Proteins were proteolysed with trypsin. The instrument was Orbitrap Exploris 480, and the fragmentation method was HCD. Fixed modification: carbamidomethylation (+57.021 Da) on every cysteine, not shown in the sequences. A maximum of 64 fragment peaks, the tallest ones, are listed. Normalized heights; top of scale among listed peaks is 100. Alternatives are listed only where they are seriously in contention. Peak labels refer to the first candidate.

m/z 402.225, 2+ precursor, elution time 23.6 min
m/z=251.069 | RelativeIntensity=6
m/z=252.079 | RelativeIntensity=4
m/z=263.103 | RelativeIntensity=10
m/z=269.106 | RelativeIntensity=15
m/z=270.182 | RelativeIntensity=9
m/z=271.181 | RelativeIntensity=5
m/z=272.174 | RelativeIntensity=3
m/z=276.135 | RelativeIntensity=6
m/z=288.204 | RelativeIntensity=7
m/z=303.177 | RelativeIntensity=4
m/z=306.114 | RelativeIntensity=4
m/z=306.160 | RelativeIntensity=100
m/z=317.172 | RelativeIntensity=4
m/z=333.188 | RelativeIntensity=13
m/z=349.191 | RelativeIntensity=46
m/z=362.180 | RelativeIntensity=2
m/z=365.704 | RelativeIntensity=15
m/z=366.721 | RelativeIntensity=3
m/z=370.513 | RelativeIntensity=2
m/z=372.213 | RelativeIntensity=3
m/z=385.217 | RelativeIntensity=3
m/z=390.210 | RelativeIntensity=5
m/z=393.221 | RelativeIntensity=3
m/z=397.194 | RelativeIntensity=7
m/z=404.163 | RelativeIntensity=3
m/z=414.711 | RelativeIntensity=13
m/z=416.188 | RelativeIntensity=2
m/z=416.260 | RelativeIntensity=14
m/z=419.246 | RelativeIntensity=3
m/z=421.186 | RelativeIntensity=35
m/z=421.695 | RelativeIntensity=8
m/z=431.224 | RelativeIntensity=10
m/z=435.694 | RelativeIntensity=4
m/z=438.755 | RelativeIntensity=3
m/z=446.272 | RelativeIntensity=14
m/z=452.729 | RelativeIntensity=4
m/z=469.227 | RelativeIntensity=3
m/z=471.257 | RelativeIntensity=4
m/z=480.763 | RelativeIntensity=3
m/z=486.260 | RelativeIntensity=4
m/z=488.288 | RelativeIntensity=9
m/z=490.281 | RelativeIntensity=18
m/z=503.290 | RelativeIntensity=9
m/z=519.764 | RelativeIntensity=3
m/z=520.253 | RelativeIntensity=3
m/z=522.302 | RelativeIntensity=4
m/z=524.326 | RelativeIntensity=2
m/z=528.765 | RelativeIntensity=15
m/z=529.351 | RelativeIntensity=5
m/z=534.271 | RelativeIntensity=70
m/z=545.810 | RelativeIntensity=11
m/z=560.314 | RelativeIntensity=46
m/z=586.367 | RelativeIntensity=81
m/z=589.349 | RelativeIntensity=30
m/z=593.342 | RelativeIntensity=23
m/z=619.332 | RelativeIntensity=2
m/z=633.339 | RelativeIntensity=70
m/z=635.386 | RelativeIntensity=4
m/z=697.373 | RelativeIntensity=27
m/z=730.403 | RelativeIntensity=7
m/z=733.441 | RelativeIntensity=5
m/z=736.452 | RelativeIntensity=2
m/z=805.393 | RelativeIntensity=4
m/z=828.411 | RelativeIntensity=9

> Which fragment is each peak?
m/z 306.160: y2
m/z 534.271: y4
m/z 633.339: y5
m/z 421.186: y3
m/z 270.182: b3
m/z 317.172: y5++
m/z 404.163: y3-NH3
m/z 393.221: precursor-H2O++

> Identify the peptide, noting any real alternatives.
GLVLDMR
Certainty: 90%
Runners-up: none
Probably co-isolated: FDLMHGINTR/3 at m/z 401.87, with b2 263.103, y3 390.210, y4 503.290, y5 560.314, y6 697.373, y7 828.411